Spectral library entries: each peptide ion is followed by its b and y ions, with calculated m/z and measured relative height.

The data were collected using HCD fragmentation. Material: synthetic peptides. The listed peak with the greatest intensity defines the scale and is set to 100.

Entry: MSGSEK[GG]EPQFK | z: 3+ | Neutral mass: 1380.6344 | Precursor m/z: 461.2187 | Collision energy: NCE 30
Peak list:
147.113|18 [y1]
219.080|13 [b2]
260.150|9 [y4++]
276.101|1 [b3]
294.181|30 [y2]
363.133|2 [b4]
422.240|5 [y3]
445.740|7 [y6++]
492.176|2 [b5]
510.261|3 [y7++]
519.293|100 [y4]
553.777|15 [y8++]
582.288|7 [y9++]
618.272|3 [b10++]
625.804|19 [y10++]
648.335|24 [y5]
734.314|1 [b6]
863.356|1 [b7]
890.473|11 [y6]
1019.516|4 [y7]
1106.548|1 [y8]

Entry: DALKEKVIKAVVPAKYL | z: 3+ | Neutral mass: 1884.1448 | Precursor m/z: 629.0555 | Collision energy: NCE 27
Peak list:
132.102|16 [y1]
187.071|16 [b2]
295.165|74 [y2]
300.155|11 [b3]
423.260|11 [y3]
494.813|16 [y9++]
513.321|47 [b9++]
548.840|47 [b10++]
557.293|5 [b5]
591.350|95 [y5]
598.374|58 [b11++]
647.908|100 [b12++]
685.388|5 [b6]
690.419|32 [y6]
696.435|5 [b13++]
729.458|16 [y13++]
731.953|68 [b14++]
784.456|11 [b7]
789.487|11 [y7]
793.506|11 [y14++]
796.001|58 [b15++]
860.524|16 [y8]
897.540|26 [b8]
1294.809|16 [b12]

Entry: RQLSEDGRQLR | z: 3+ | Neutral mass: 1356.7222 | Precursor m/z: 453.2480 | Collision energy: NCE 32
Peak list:
175.119|7 [y1]
285.167|3 [b2]
288.203|1 [y2]
315.196|100 [y5++]
372.709|8 [y6++]
398.251|4 [b3]
416.262|4 [y3]
471.741|3 [b8++]
485.283|3 [b4]
535.771|3 [b9++]
537.289|3 [y9++]
592.313|4 [b10++]
601.318|7 [y10++]
614.326|4 [b5]
729.353|29 [b6]

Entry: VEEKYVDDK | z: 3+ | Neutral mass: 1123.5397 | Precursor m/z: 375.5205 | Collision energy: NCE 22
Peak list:
147.113|14 [y1]
229.118|22 [b2]
262.140|66 [y2]
320.153|2 [y5++]
377.167|22 [y3]
384.200|9 [y6++]
432.211|5 [b7++]
448.722|43 [y7++]
476.235|17 [y4]
513.243|100 [y8++]
639.298|26 [y5]
649.319|5 [b5]
767.393|7 [y6]

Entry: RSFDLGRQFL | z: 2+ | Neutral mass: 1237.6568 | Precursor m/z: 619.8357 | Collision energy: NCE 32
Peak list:
132.102|6 [y1]
244.140|3 [b2]
279.170|12 [y2]
416.725|24 [b7++]
480.754|8 [b8++]
506.236|99 [b4]
554.288|12 [b9++]
619.320|57 [b5]
676.341|10 [b6]
733.436|100 [y6]
832.442|4 [b7]
848.462|6 [y7]
995.531|6 [y8]
1082.563|17 [y9]

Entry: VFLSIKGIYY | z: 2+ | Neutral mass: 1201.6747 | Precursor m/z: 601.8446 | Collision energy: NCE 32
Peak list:
182.081|63 [y1]
247.144|100 [b2]
345.145|28 [y2]
360.228|10 [b3]
447.260|10 [b4]
643.345|40 [y5]
745.461|15 [b7]
756.429|16 [y6]
843.461|50 [y7]
858.545|22 [b8]
956.545|54 [y8]
1021.608|7 [b9]
1103.614|11 [y9]

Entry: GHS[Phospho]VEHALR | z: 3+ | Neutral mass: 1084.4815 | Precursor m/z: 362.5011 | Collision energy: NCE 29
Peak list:
175.119|40 [y1]
195.088|43 [b2]
248.653|40 [y4++]
288.203|31 [y2]
313.174|8 [y5++]
359.240|100 [y3]
362.086|5 [b3]
362.709|3 [y6++]
364.132|5 [b6++]
496.299|32 [y4]
590.197|6 [b5]
625.342|15 [y5]

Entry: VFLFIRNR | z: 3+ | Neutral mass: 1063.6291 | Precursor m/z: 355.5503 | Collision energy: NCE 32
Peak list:
175.119|36 [y1]
289.162|13 [y2]
353.211|23 [y5++]
409.753|91 [y6++]
483.288|100 [y7++]
558.347|5 [y4]
705.415|12 [y5]

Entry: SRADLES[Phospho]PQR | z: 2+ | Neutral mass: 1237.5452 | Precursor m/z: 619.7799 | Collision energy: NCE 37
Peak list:
175.119|72 [y1]
244.140|15 [b2]
303.178|5 [y2]
315.178|4 [b3]
400.230|100 [y3]
430.204|72 [b4]
543.289|23 [b5]
672.331|26 [b6]

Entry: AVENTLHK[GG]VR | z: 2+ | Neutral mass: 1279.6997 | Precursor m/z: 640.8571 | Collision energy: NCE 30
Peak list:
171.113|34 [b2]
175.119|25 [y1]
274.187|21 [y2]
300.155|7 [b3]
491.283|38 [y7++]
515.246|9 [b5]
516.325|38 [y3]
555.804|60 [y8++]
605.339|19 [y9++]
653.384|100 [y4]
765.389|10 [b7]
766.468|44 [y5]
867.516|33 [y6]
981.559|36 [y7]
1007.527|12 [b8]
1106.595|13 [b9]
1110.601|44 [y8]